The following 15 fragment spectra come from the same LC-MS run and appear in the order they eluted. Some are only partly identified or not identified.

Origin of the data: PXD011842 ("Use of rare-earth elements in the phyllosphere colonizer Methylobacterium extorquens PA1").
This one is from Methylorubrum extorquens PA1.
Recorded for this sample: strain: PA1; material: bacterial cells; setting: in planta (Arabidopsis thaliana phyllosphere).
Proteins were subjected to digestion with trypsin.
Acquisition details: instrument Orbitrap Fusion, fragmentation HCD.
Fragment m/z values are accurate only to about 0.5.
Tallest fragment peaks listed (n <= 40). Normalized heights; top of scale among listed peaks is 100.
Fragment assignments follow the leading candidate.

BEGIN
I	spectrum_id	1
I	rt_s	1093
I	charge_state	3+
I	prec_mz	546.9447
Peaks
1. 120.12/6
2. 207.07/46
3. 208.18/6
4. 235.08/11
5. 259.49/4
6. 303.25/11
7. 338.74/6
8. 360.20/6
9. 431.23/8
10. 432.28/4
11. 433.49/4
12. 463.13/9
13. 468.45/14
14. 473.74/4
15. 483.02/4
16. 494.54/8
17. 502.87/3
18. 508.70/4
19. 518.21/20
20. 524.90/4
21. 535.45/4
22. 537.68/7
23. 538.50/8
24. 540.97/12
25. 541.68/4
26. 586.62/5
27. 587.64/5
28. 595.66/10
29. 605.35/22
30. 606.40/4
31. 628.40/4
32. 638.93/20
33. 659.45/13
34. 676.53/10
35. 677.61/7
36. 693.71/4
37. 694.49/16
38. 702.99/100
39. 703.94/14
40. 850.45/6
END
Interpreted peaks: imm(F) 120.12, a2 207.07, b2 235.08, y2 303.25, y7 2+ 338.74, y3 360.20, y4 431.23, b9-H2O 2+ 508.70, y5 or b9 2+ 518.21, prec-H2O 3+ 540.97, y11 2+ or b11-H2O 2+ 595.66, y6 605.35, y6 iso1 606.40, y12 2+ 659.45, y13 2+ 702.99, b7 850.45
Rank 1: SFSQDRELASSAGRK [high]
PTMs: none
Precursor error: +0.1 ppm
Bond coverage: 8 of 14

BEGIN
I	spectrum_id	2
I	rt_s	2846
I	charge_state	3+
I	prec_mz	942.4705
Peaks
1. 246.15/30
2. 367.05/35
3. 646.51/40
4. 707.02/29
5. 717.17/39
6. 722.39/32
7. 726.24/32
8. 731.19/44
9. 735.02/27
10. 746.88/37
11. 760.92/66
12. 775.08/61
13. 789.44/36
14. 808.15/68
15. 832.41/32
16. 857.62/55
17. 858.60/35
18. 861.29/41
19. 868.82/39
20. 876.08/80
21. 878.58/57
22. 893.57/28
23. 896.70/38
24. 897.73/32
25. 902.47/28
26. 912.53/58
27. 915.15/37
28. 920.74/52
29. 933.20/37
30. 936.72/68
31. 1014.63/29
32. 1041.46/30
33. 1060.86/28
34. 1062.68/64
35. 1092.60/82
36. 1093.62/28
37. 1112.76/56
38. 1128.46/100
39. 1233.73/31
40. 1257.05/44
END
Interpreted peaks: y2 246.15, y15 2+ 857.62, y24 3+ 876.08, prec-H2O 3+ 936.72, b19 2+ 1041.46, b20-H2O 2+ or b20-NH3 2+ 1060.86, y10 1062.68, y20 2+ 1092.60, b11 1112.76, y21 2+ 1128.46, y23 2+ 1257.05
Rank 1: SLIEQAGGKVEPEHC[+57.0215]KGMEGLVTEAR [fairly high]
PTMs: carbamidomethylation on C15
Precursor error: +1.7 ppm
Bond coverage: 8 of 25

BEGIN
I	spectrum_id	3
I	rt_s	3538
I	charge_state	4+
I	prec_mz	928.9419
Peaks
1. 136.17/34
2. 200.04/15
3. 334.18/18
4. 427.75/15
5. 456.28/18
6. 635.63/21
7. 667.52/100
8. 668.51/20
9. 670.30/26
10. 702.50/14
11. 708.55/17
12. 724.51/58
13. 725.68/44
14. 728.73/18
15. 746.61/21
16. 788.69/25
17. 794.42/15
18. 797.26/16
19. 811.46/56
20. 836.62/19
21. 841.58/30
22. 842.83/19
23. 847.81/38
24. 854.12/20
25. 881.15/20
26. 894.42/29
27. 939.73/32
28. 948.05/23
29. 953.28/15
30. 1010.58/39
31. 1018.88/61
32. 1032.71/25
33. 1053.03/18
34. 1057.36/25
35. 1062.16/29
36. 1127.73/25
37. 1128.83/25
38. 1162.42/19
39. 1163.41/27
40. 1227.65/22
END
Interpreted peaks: imm(Y) 136.17, y6 2+ 334.18, y4 456.28, y6 667.52, y6 iso1 668.51, b18 3+ 708.55, y7 724.51, y8-NH3 794.42, y8 811.46, b22 3+ 847.81, y9 or y18 2+ 939.73, b16-H2O 2+ 953.28, y10 1010.58, b17 2+ 1018.88, b18-H2O 2+ 1053.03, b18 2+ 1062.16, b19 2+ 1127.73, y21-H2O 2+ 1128.83, b20 2+ 1163.41
Rank 1: FDRVYGQQQVM[+15.9949]AHQMSISMAQSYAQSGPNPALR [medium]; FDRVYGQQQVMAHQM[+15.9949]SISMAQSYAQSGPNPALR [very low]

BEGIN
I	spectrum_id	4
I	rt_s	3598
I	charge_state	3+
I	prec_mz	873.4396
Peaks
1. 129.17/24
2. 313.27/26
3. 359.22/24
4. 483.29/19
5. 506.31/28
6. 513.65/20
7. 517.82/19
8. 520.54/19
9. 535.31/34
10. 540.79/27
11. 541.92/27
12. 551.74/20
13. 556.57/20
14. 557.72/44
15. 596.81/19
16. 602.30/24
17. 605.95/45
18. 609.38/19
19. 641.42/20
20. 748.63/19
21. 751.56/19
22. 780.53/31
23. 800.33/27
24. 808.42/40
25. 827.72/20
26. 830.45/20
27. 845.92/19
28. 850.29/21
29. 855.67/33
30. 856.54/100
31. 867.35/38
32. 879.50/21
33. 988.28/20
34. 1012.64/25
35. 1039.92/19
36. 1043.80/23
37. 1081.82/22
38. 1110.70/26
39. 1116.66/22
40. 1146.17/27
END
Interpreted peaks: y1-H2O 129.17, b3 313.27, b5 483.29, b10 2+ 506.31, y11 2+ 540.79, b12 2+ 605.95, b13 2+ 641.42, y7 751.56, y8 808.42, b18 2+ 855.67, prec-H2O 3+ 867.35
Rank 1: AIQAVRDGEAQAAVSAGNTGALMAMSK [fairly high]
PTMs: none
Precursor error: +0.7 ppm
Bond coverage: 9 of 26

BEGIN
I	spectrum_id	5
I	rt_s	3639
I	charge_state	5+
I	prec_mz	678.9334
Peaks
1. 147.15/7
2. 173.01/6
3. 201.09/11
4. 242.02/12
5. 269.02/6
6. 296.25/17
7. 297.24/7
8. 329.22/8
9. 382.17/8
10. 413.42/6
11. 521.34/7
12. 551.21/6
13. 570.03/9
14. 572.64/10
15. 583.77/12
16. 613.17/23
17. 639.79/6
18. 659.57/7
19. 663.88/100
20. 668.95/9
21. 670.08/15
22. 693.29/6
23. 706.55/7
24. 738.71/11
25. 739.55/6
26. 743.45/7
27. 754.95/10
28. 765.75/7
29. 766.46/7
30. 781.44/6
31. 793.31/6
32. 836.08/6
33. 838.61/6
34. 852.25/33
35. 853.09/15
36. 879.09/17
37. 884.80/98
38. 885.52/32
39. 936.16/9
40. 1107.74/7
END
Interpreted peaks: y1 147.15, a2 173.01, b2 201.09, b3-H2O 296.25, y4 551.21, y9 2+ 572.64, y19 3+ 738.71, y6 781.44, y22 3+ 852.25, b17 2+ or y23 3+ 884.80, y15 2+ 885.52, y19 2+ 1107.74
Rank 1: LSIQAGGLPPGWHGIHFHAVGDC[+57.0215]SDTEKFEK [fairly high]
PTMs: carbamidomethylation on C23
Precursor error: +1.6 ppm
Bond coverage: 8 of 30

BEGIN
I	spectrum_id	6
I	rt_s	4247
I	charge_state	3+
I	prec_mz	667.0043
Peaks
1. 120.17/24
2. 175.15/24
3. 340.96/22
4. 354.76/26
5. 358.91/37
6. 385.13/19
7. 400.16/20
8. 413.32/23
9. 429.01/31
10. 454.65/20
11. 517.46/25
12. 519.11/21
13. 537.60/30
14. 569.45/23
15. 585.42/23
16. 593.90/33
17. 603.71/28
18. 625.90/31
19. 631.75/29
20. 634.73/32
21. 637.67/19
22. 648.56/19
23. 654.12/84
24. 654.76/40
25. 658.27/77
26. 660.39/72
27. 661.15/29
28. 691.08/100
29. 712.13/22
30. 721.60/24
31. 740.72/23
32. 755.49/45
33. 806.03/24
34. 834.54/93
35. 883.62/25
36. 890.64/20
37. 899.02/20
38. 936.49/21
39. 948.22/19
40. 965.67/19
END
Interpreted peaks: y1 175.15, b10 2+ or y14 3+ 537.60, y10 2+ 569.45, b7-H2O 658.27, y12 2+ 691.08, y13 2+ 755.49, y14 2+ 806.03, y15 2+ 834.54, y16 2+ 899.02
Rank 1: DSEGTEGWVLHSLLSGRR [fairly high]
PTMs: none
Precursor error: -0.4 ppm
Bond coverage: 7 of 17

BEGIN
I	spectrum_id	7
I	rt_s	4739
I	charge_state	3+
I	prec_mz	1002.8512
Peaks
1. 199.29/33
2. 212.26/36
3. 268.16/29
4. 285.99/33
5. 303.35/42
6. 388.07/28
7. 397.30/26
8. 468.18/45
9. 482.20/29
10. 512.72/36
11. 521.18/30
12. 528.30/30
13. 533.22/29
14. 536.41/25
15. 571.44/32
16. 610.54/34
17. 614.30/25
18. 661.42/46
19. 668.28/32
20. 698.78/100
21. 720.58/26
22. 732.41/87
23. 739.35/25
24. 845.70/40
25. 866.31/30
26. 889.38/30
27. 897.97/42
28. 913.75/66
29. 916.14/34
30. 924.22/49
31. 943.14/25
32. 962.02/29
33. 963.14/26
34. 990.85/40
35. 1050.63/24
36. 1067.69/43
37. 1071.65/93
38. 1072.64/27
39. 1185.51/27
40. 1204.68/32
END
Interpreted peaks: b3-H2O 268.16, y2 303.35, y4 533.22, y9 2+ 536.41, b7 614.30, y5 661.42, y6 732.41, y7 or b18-H2O 2+ 845.70, y9 1071.65, y9 iso1 1072.64, y10 1185.51
Rank 1: VSVVATGIEPALISADSPNNPEIAQTEQR [fairly high]
PTMs: none
Precursor error: +0.4 ppm
Bond coverage: 7 of 28

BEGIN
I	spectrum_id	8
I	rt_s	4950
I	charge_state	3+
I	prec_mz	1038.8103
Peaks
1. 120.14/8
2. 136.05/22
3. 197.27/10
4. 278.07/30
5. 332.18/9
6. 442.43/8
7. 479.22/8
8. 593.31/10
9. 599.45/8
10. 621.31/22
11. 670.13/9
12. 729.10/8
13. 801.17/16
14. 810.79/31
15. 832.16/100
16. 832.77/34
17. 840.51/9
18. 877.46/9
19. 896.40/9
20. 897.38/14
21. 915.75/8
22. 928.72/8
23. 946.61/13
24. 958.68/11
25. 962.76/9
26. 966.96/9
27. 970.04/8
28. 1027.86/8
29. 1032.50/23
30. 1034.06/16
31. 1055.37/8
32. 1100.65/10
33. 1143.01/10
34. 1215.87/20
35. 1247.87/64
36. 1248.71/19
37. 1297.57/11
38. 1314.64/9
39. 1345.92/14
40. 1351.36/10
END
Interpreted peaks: imm(F) 120.14, imm(Y) 136.05, b3 278.07, a6 593.31, b6 621.31, y23 3+ 832.16, y26 3+ 946.61, b18 2+ 966.96, b19 2+ 1032.50, y23 2+ 1247.87, b24 2+ or y24 2+ 1297.57, y25 2+ 1345.92
Rank 1: GGYFPVPPQDSAQDMRGEMLAAM[+15.9949]QSMGVK [low]; GGYFPVPPQDSAQDMRGEMLAAMQSM[+15.9949]GVK [very low]

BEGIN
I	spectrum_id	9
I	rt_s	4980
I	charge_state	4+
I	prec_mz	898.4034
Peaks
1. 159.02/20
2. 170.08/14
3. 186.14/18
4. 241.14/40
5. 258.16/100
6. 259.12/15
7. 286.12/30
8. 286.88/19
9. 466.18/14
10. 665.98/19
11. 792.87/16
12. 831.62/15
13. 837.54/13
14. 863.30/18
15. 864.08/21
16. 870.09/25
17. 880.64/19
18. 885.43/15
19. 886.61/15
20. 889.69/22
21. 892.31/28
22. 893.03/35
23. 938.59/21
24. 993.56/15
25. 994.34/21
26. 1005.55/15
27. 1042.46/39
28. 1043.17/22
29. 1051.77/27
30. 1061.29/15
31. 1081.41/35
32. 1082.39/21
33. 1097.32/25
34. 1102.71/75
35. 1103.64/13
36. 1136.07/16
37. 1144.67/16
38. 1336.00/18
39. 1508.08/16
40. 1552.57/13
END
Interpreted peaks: y2-H2O 186.14, a2 258.16, b2 286.12, y4 466.18, y7 837.54, y15 2+ 863.30, y8 938.59, y17 2+ 994.34, y25 3+ 1005.55, y9 or y18 2+ 1051.77, y27 3+ 1102.71, y19 2+ 1144.67, y25 2+ 1508.08
Rank 1: WVYQM[+15.9949]TPHDEWDFDGINEM[+15.9949]ILTDQKFDGK [fairly high]
PTMs: oxidation on M5 and oxidation on M19
Precursor error: +1.1 ppm
Bond coverage: 8 of 28

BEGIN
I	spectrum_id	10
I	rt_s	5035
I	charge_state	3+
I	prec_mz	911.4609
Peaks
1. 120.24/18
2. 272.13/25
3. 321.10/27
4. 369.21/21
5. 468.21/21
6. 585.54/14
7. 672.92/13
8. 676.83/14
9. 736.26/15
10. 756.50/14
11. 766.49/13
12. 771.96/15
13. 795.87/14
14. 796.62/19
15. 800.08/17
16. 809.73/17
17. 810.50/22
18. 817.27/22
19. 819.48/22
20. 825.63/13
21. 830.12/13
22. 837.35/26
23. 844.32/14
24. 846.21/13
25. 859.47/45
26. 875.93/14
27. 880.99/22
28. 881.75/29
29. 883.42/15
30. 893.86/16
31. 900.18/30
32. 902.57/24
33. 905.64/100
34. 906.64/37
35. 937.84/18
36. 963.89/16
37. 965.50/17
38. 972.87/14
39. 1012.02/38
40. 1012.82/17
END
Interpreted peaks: imm(F) 120.24, b14 2+ 736.26, y8 859.47, b17 2+ 880.99, prec-H2O 3+ 905.64, b18 2+ 937.84, b19 2+ 972.87
Rank 1: GEDKVRPYASPEAAFAALAELEGQGR [low]

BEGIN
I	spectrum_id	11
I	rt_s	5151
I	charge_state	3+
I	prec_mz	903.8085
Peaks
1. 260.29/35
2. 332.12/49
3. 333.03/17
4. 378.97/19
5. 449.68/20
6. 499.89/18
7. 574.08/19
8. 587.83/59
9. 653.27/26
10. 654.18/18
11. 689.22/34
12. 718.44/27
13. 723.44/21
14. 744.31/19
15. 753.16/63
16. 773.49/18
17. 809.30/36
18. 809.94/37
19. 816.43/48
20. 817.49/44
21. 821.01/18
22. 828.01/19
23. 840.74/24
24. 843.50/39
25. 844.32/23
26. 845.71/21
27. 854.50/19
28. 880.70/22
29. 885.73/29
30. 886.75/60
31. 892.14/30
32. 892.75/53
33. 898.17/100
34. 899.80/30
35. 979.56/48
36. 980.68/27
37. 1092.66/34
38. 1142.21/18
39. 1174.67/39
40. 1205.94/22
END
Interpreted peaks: y2 260.29, b10 2+ 587.83, b11 2+ 653.27, b12 2+ 689.22, b13 2+ 753.16, b14 2+ 809.30, y7 816.43, b7 843.50, b7 iso1 844.32, y15 2+ 885.73, prec-H2O 3+ 898.17, y8 979.56, y8 iso1 980.68, y9 1092.66, b10 1174.67
Rank 1: LRNQPYAPYAMAQLIYVQEEAIK [fairly high]
PTMs: none
Precursor error: +1.5 ppm
Bond coverage: 10 of 22

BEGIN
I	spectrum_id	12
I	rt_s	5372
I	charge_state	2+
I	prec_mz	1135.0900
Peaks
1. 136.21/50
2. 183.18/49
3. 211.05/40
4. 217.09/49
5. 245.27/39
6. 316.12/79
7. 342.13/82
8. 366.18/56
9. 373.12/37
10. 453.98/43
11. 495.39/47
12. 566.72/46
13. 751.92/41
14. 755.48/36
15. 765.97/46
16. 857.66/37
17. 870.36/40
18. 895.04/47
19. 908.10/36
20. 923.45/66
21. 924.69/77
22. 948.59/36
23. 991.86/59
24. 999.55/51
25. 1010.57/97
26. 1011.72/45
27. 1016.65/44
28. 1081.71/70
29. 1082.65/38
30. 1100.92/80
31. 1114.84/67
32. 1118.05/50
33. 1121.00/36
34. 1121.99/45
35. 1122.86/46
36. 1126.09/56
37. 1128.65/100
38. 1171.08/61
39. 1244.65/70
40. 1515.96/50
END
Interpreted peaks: imm(Y) 136.21, a2 217.09, y2 245.27, b3 316.12, y3 342.13, y6 755.48, y8 923.45, y9 1010.57, y9 iso1 1011.72, y10 1081.71, y10 iso1 1082.65, prec-H2O 2+ 1126.09, y11 1244.65, y14 1515.96
Rank 1: IMAYFGAGTLYASPARQEPIL [fairly high]
PTMs: none
Precursor error: +1.8 ppm
Bond coverage: 9 of 20

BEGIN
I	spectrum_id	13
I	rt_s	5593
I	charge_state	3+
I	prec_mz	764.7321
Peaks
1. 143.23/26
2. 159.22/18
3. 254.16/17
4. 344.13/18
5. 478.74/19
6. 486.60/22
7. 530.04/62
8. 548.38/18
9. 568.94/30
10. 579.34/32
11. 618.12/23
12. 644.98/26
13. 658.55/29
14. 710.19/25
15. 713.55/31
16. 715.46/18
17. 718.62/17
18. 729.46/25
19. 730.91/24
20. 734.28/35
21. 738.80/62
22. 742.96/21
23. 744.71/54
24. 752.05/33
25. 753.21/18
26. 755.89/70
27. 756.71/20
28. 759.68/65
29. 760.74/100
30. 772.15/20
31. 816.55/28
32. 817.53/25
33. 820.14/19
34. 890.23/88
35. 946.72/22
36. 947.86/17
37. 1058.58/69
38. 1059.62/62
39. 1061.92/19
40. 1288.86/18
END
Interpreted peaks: a2 143.23, b3-H2O 254.16, y9 2+ 530.04, y10 2+ 579.34, b11 2+ 618.12, y11 2+ 644.98, y14 2+ 816.55, y15 2+ 890.23, y16 2+ 946.72, y9 1058.58, y18 2+ 1061.92, y11 1288.86
Rank 1: GLTELFDEVMVPTEKVTEVR [fairly high]
PTMs: none
Precursor error: +1.1 ppm
Bond coverage: 7 of 19

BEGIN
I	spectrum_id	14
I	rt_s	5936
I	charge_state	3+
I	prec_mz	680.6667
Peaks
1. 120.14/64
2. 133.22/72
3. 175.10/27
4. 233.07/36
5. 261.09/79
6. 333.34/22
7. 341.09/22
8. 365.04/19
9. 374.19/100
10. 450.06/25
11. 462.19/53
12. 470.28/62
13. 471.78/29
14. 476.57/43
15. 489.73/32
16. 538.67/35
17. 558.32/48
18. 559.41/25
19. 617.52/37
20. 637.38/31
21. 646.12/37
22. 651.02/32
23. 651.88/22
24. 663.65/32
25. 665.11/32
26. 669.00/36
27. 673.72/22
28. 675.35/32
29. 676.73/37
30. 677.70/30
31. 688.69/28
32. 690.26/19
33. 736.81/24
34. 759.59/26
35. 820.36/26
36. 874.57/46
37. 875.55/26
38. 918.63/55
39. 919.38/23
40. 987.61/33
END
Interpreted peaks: imm(F) 120.14, y1 175.10, y3 333.34, y4 462.19, y6 675.35, y8 918.63
Rank 1: FSAAEIGLDAFGWNVESAR [fairly high]
PTMs: none
Precursor error: +1.7 ppm
Bond coverage: 5 of 18

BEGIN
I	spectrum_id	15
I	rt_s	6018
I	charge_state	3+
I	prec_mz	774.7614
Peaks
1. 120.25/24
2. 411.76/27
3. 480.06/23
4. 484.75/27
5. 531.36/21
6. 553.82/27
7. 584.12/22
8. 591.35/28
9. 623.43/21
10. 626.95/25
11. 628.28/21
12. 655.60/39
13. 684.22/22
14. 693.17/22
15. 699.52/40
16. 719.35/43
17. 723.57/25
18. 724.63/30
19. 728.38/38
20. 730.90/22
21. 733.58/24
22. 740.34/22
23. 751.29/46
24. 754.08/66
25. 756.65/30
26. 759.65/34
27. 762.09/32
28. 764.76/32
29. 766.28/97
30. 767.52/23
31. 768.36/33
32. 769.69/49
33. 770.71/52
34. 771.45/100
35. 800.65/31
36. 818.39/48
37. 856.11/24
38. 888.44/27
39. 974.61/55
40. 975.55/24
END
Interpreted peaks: b12-H2O 2+ 531.36, y5 591.35, y6 719.35, y7 818.39, y9 974.61, y9 iso1 975.55
Rank 1: GEALLAADGAPIGIVGVVQDVTTR [low]